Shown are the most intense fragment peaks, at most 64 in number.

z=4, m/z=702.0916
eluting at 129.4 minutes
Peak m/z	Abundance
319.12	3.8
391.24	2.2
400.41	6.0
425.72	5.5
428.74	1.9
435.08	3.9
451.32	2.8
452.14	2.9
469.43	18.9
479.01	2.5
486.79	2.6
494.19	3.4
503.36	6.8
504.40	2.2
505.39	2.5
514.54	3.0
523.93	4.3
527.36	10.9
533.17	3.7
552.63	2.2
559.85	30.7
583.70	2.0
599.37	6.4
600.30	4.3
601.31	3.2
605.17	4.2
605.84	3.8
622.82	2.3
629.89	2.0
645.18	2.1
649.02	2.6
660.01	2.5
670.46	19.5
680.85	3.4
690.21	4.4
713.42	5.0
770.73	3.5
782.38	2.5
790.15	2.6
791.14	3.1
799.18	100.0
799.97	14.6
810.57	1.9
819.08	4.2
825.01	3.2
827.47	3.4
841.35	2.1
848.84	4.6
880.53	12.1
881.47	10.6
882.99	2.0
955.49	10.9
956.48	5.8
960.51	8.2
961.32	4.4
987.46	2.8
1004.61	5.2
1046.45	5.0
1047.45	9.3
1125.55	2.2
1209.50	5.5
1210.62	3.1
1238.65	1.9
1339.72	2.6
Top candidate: [TMTpro]-FFVTSC[Carbamidomethyl]YPC[Carbamidomethyl]PGPNM[Oxidation]NPIALGSR
Probability correct: 0.98
PTMs: a TMTpro tag on the N-terminus, carbamidomethylation on C6, carbamidomethylation on C9 and oxidation on M14
Monoisotopic mass: 2804.3409 Da
Protein: BCAS3 microtubule associated cell migration factor (BCAS3, Q9H6U6)
Protein positions: 217-238
Order taken from the database: F2-S5, P8-C9, P10-M14, P16-I17, A18-L19, G20-R22
Assignments:
799.18  y(15)++
670.46  y(13)++ or a(3)+
880.53  y(16)++
1047.45  b(15)++
960.51  y(17)++
503.36  y(5)+
1209.50  b(7)+
713.42  y(7)+
1046.45  b(6)+
319.12  y(3)+
827.47  y(8)+
1210.62  b(7)+ 13C
452.14  b(1)+
1339.72  y(13)+
504.40  y(5)+ 13C

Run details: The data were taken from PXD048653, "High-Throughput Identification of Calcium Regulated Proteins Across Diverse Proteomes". The biological source of the sample is Homo sapiens. The digestion used trypsin. The spectra come from Orbitrap Eclipse, and fragmentation was by CID. Fragments were measured at unit resolution, so match them within 0.5 m/z.